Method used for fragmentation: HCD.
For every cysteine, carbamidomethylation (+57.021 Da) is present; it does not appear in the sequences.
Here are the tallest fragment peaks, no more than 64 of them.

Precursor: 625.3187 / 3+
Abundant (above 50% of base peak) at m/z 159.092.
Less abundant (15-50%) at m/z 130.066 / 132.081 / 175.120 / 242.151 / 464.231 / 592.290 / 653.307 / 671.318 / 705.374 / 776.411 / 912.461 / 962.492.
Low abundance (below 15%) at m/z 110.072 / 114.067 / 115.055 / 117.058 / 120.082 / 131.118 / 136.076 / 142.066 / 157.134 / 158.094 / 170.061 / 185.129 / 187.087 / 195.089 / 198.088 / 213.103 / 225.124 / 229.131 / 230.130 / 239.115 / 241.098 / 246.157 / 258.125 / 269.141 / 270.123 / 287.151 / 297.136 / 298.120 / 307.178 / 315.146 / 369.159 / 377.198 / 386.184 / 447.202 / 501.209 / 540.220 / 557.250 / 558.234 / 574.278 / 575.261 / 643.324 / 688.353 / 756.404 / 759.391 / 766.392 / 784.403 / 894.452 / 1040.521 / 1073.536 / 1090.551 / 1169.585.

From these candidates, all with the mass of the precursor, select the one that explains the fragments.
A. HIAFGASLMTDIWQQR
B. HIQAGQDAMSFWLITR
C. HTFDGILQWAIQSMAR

Answer: C, HTFDGILQWAIQSMAR. Series b and y, matched ions: 1 for A, 1 for B and 17 for C.

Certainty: confident, 99%
Assigned peaks:
Imm-W 159.092
y6 705.374
b6 671.318
y4 464.231
y7 776.411
y5 592.290
LQ internal 242.151
b8 912.461
y1 175.120
b6-18 653.307
y8 962.492
Imm-H 110.072
y2 246.157
b5 558.234
b7 784.403
y3 377.198
b2 239.115
a6 643.324
y5-17 575.261
WA internal 258.125
y5-18 574.278
AI-28 internal 157.134
b7-18 766.392
y2-17 229.131
WA-28 internal 230.130
b8-18 894.452
y1-17 158.094
b3 386.184
b4 501.209
Imm-F 120.082
b5-18 540.220
AI internal 185.129
a7 756.404
y4-17 447.202
y9 1090.551
y7-17 759.391
QW internal 315.146
QW-28 internal 287.151
b10 1169.585
y6-17 688.353